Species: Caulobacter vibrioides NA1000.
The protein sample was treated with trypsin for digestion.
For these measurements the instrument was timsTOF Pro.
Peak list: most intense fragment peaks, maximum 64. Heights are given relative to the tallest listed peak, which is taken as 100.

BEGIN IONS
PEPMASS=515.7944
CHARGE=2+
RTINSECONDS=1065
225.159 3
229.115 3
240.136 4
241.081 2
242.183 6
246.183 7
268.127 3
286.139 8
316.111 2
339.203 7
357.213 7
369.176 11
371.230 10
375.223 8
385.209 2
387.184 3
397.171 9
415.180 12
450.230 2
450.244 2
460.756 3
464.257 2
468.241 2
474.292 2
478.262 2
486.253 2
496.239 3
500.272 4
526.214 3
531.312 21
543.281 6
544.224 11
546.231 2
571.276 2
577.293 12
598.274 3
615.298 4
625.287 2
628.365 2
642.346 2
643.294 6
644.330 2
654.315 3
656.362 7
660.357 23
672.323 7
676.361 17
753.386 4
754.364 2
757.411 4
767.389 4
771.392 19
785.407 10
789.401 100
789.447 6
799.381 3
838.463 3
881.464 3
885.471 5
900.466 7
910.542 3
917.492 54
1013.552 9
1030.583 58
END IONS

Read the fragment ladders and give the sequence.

The precursor's neutral mass is 1029.574 Da, given m/z 515.7944 and charge 2+.

The y series goes from the C-terminus, and its starting value is water plus a proton (19.018):
y2 246.183: +227.165 = a gap that could be K + V
y3 375.223: +129.040 = E
y4 474.292: +99.069 = V
y5 531.312: +57.020 = G
y6 660.357: +129.045 = E
y7 789.401: +129.044 = E
y8 917.492: +128.091 = K
The whole peptide (MH+) lies 113.09 above the last y ion, matching L/I

b series | from N-terminus | start H+ (1.007):
b2 242.183: +241.176 = a gap that could be K + L/I
b3 371.230: +129.047 = E
b4 500.272: +129.042 = E
b? 656.362: +156.090 = a gap that could be R, or G + V
b? 785.407: +129.045 = E
Beyond the last b ion, up to the whole peptide (MH+, less water): 227.16 = a gap that could be K + V

The steps fix LKEEGVE<gap 227.165>, where a mass stands for residues that they leave open. Mass does not tell L from I, so L stands for either.

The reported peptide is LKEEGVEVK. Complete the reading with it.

VK weighs 227.163, for the gap of 227.165.
Total: 1029.571 Da calculated, 1029.574 Da from the precursor.

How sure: secure, 99%
Annotation: 225.159 is b2-NH3+, 242.183 is b2+, 246.183 is y2+, 268.127 is internal EGV-H2O, 286.139 is internal EGV, 357.213 is y3-H2O+, 371.230 is b3+, 375.223 is y3+, 385.209 is internal GVEV, 415.180 is internal EEGV, 450.244 is y8-H2O++, 474.292 is y4+, 500.272 is b4+, 531.312 is y5+, 628.365 is a6+, 642.346 is y6-H2O+, 656.362 is b6+, 660.357 is y6+, 757.411 is a7+, 767.389 is b7-H2O+, 771.392 is y7-H2O+, 785.407 is b7+, 789.401 is y7+, 900.466 is y8-NH3+, 917.492 is y8+, 1030.583 is precursor+